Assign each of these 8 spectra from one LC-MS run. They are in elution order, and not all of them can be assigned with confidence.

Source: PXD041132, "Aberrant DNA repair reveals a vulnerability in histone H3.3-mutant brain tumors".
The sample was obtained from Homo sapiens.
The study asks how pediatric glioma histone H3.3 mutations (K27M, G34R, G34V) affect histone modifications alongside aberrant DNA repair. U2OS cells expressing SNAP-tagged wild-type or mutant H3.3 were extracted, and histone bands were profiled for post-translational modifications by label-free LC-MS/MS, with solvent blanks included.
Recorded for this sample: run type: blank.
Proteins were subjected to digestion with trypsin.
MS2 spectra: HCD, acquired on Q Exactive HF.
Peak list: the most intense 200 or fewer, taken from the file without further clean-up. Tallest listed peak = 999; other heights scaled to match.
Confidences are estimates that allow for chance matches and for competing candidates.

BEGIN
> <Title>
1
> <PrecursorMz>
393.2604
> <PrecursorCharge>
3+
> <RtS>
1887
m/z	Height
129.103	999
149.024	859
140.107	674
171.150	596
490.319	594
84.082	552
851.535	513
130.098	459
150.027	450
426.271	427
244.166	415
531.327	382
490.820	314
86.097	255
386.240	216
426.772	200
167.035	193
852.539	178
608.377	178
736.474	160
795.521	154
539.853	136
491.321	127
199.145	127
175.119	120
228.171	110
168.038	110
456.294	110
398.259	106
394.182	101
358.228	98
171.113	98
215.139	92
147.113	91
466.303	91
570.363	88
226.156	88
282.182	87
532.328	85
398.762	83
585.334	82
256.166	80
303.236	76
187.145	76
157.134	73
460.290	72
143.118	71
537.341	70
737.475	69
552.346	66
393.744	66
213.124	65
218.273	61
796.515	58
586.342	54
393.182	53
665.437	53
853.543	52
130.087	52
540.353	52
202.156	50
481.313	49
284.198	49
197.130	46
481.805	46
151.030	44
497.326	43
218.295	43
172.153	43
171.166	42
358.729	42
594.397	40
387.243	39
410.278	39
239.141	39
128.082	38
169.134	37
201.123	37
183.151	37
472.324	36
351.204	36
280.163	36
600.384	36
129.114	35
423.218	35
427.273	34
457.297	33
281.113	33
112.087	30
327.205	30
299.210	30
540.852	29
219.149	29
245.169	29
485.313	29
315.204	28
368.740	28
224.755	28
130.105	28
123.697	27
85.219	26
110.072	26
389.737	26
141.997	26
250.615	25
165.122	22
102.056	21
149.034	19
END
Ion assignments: 147.113 (y1 +K), 244.166 (y2 +P), 315.204 (y3 +A), 386.240 (y4 +A), 570.363 (y5 +K[Propionyl]), 851.535 (y7 +PK[Propionyl]), 426.271 (y7²⁺), 490.319 (y8²⁺ +K), 539.853 (y9²⁺ +V), 199.145 (b2 +VV), 129.103 (y1-H2O), 130.087 (y1-NH3), 226.156 (y2-H2O), 481.805 (y8-NH3²⁺), 171.150 (a2), 327.205 (K[Propionyl]AA internal), 410.278 (KPK[Propionyl] internal), 466.303 (PK[Propionyl]K[Propionyl] internal), 537.341 (PK[Propionyl]K[Propionyl]A internal), 594.397 (KPK[Propionyl]K[Propionyl] internal), 608.377 (PK[Propionyl]K[Propionyl]AA internal), 84.082 (immonium K-NH3), 172.153 (a2 13C), 245.169 (y2 13C), 387.243 (y4 13C), 426.772 (y7²⁺ 13C), 427.273 (y7²⁺ 13C2), 490.820 (y8²⁺ 13C), 491.321 (y8²⁺ 13C2), 540.353 (y9²⁺ 13C), 540.852 (y9²⁺ 13C2), 852.539 (y7 13C), 853.543 (y7 13C2)
Rank 1: VVKPK[Propionyl]K[Propionyl]AAPK - 80% / VVK[Propionyl]PKK[Propionyl]AAPK - 5%

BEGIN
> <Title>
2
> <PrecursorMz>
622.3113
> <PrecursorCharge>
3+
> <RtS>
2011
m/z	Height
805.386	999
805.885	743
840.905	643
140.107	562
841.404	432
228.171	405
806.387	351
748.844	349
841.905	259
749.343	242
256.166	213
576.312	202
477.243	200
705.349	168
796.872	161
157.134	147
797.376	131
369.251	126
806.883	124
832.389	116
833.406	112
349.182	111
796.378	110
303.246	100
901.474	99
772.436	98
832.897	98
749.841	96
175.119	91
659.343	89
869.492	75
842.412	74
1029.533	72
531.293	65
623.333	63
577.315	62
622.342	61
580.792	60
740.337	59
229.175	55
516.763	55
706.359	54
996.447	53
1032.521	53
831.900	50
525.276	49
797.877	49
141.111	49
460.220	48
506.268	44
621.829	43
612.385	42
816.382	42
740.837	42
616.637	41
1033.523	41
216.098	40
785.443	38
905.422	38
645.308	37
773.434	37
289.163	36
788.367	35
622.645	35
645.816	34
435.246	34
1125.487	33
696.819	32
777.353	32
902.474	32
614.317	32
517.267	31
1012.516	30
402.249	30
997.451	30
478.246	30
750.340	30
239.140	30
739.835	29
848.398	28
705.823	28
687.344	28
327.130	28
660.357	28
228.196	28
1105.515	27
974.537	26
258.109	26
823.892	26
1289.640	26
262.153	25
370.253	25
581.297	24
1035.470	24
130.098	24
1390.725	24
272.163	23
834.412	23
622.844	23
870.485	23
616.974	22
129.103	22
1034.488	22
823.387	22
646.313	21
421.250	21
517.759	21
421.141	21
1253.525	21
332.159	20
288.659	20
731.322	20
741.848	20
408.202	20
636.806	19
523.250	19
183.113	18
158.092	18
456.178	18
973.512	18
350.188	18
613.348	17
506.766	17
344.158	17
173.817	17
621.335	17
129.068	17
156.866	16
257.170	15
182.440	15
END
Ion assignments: 175.119 (y1 +R), 262.153 (y2 +S), 349.182 (y3 +S), 477.243 (y4 +Q), 576.312 (y5 +V), 288.659 (y5²⁺), 705.349 (y6 +E), 833.406 (y7 +Q), 272.163 (b2 +K[Lactyl]A), 1032.521 (b8), 516.763 (b8²⁺), 580.792 (b9²⁺ +Q), 1289.640 (b10 +E), 645.308 (b10²⁺), 158.092 (y1-NH3), 332.159 (y3-NH3), 460.220 (y4-NH3), 687.344 (y6-H2O), 816.382 (y7-NH3), 408.202 (y7-H2O²⁺), 788.367 (y13-H2O²⁺), 823.892 (y14-H2O²⁺), 636.806 (b10-NH3²⁺), 616.637 (parent-NH3³⁺), 350.188 (y3 13C), 478.246 (y4 13C), 517.267 (b8²⁺ 13C), 577.315 (y5 13C), 581.297 (b9²⁺ 13C), 616.974 (parent-NH3³⁺ 13C), 645.816 (b10²⁺ 13C), 646.313 (b10²⁺ 13C2), 834.412 (y7 13C), 1033.523 (b8 13C)
Rank 1: K[Lactyl]ALSRQEM[Oxidation]QEVQSSR - 70%

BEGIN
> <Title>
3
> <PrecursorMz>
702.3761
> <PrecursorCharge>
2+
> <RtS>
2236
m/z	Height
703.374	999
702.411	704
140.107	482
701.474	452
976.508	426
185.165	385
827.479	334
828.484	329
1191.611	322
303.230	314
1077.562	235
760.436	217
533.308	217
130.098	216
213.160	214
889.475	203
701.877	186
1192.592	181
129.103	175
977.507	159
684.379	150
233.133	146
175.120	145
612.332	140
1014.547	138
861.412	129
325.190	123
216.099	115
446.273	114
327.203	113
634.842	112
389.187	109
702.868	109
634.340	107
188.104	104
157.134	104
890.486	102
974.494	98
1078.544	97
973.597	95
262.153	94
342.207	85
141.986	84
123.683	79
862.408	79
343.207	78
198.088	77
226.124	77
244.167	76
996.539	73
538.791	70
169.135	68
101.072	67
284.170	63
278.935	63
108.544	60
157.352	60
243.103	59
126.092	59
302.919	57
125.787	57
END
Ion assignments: 175.120 (y1 +R), 262.153 (y2 +S), 446.273 (y3 +K[Propionyl]), 533.308 (y4 +S), 760.436 (y6 +NL), 889.475 (y7 +E), 976.508 (y8 +S), 1077.562 (y9 +T), 1191.611 (y10 +N), 213.160 (b2 +LV), 327.203 (b3 +N), 185.165 (a2), 890.486 (y7 13C), 977.507 (y8 13C)
Rank 1: LVNTSENLSK[Propionyl]SR - 90%

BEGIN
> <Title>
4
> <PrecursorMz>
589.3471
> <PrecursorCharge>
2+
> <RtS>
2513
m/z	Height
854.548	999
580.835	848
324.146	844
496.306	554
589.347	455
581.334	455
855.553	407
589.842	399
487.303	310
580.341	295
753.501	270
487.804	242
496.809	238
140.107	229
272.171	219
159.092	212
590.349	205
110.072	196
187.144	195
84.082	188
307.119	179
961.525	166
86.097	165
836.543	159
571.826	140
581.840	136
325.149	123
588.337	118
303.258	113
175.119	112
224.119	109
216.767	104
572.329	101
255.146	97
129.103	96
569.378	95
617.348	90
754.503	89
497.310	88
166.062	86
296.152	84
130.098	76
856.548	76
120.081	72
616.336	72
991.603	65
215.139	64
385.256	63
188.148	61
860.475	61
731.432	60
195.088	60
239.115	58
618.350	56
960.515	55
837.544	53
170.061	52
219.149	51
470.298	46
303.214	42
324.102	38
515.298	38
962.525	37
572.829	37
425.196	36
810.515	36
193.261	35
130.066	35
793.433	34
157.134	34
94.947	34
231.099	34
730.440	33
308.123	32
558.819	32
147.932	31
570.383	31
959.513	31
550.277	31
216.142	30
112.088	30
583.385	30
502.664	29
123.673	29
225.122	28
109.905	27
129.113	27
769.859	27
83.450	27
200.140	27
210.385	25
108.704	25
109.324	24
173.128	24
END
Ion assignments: 175.119 (y1 +R), 272.171 (y2 +P), 385.256 (y3 +L), 569.378 (y4 +K[Propionyl]), 753.501 (y5 +K[Propionyl]), 854.548 (y6 +T), 991.603 (y7 +H), 496.306 (y7²⁺), 324.146 (b2 +WH), 425.196 (b3 +T), 793.433 (b5 +K[Propionyl]K[Propionyl]), 255.146 (y2-NH3), 836.543 (y6-H2O), 487.303 (y7-H2O²⁺), 296.152 (a2), 580.341 (parent-H2O²⁺), 580.835 (parent-NH3²⁺), 589.347 (parent²⁺), 239.115 (HT internal), 470.298 (TK[Propionyl]K[Propionyl] internal), 583.385 (TK[Propionyl]K[Propionyl]L internal), 86.097 (immonium L/I), 110.072 (immonium H), 112.088 (immonium R-NH3), 129.113 (immonium R), 159.092 (immonium W), 325.149 (b2 13C), 487.804 (y7-H2O²⁺ 13C), 496.809 (y7²⁺ 13C), 497.310 (y7²⁺ 13C2), 570.383 (y4 13C), 581.334 (parent-NH3²⁺ 13C), 581.840 (parent-NH3²⁺ 13C2), 754.503 (y5 13C), 837.544 (y6-H2O 13C), 855.553 (y6 13C)
Rank 1: WHTK[Propionyl]K[Propionyl]LPR - 90%

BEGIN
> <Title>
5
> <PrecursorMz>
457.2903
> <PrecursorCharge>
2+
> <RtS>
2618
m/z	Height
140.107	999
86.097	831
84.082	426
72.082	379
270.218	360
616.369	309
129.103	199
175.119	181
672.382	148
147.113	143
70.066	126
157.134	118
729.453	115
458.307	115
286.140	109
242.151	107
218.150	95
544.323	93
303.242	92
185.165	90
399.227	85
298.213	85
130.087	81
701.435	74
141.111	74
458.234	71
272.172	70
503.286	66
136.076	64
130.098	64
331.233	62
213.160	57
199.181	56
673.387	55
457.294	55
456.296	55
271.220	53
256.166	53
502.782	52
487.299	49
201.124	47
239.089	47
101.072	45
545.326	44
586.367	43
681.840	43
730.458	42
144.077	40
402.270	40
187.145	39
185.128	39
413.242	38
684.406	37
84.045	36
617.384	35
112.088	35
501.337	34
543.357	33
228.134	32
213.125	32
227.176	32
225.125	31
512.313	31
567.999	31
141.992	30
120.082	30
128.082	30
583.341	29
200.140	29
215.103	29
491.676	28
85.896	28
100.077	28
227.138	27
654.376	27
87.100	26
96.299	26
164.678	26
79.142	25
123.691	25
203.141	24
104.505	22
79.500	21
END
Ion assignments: 147.113 (y1 +K), 331.233 (y2 +K[Propionyl]), 402.270 (y3 +A), 501.337 (y4 +V), 616.369 (y5 +D), 729.453 (y6 +L), 298.213 (b2 +K[Propionyl]L), 413.242 (b3 +D), 512.313 (b4 +V), 583.341 (b5 +A), 129.103 (y1-H2O), 130.087 (y1-NH3), 157.134 (a1), 270.218 (a2), 457.294 (parent²⁺), 286.140 (DVA internal), 399.227 (LDVA internal), 72.082 (immonium V), 84.082 (immonium K-NH3), 86.097 (immonium L/I), 87.100 (immonium L/I 13C), 271.220 (a2 13C), 730.458 (y6 13C)
Rank 1: K[Propionyl]LDVAK[Propionyl]K - 90%

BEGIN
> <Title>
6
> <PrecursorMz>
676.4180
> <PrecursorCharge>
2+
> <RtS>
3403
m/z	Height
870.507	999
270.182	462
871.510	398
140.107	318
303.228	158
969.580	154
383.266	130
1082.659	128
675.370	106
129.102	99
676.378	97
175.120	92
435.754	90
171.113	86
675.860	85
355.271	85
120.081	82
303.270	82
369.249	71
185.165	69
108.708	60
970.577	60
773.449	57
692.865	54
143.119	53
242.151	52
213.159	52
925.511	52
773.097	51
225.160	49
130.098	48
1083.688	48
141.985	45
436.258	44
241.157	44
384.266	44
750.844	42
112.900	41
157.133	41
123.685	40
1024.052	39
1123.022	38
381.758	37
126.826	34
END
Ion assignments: 175.120 (y1 +R), 773.449 (y6), 870.507 (y7 +P), 435.754 (y7²⁺), 969.580 (y8 +V), 1082.659 (y9 +L), 171.113 (b2 +GL), 270.182 (b3 +V), 383.266 (b4 +L), 143.119 (a2), 355.271 (a4), 185.165 (LV-CO internal), 213.159 (LV internal), 384.266 (b4 13C), 436.258 (y7²⁺ 13C), 871.510 (y7 13C), 970.577 (y8 13C)
Rank 1: GLVLVPTK[Propionyl]ELAR - 85%

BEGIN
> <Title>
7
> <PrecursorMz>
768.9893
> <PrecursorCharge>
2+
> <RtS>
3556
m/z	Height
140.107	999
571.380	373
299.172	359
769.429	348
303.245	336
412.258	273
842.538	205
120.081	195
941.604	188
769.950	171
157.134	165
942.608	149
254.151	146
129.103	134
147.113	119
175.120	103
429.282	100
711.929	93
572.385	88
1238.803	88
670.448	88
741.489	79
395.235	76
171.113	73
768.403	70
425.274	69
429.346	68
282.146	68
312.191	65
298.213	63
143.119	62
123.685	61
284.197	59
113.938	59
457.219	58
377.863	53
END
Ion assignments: 147.113 (y1 +K), 571.380 (y5), 670.448 (y6 +V), 741.489 (y7 +A), 842.538 (y8 +T), 941.604 (y9 +V), 1238.803 (y11 +LK[Propionyl]), 299.172 (b2 +K[Propionyl]N), 412.258 (b3 +L), 129.103 (y1-H2O), 282.146 (b2-NH3), 395.235 (b3-NH3), 157.134 (a1), 143.119 (AV-CO internal), 171.113 (AV internal), 284.197 (K[Propionyl]V internal), 298.213 (LK[Propionyl] internal), 312.191 (PTL internal), 425.274 (PTLL internal), 572.385 (y5 13C), 942.608 (y9 13C)
Rank 1: K[Propionyl]NLK[Propionyl]VTAVPTLLK - 90%

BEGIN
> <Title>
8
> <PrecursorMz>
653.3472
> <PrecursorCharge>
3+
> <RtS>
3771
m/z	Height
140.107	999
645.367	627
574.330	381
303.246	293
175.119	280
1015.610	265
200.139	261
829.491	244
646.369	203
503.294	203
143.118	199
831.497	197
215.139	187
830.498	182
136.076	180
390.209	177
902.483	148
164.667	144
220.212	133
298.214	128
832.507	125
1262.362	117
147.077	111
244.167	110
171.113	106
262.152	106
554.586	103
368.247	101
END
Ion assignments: 175.119 (y1 +R), 262.152 (y2 +S), 390.209 (y3 +Q), 503.294 (y4 +I), 574.330 (y5 +A), 645.367 (y6 +A), 829.491 (y7 +K[Propionyl]), 215.139 (a2), 646.369 (y6 13C), 830.498 (y7 13C)
Rank 1: ELGLDEGVDSLK[Propionyl]AAIQSR at M+1 - 40%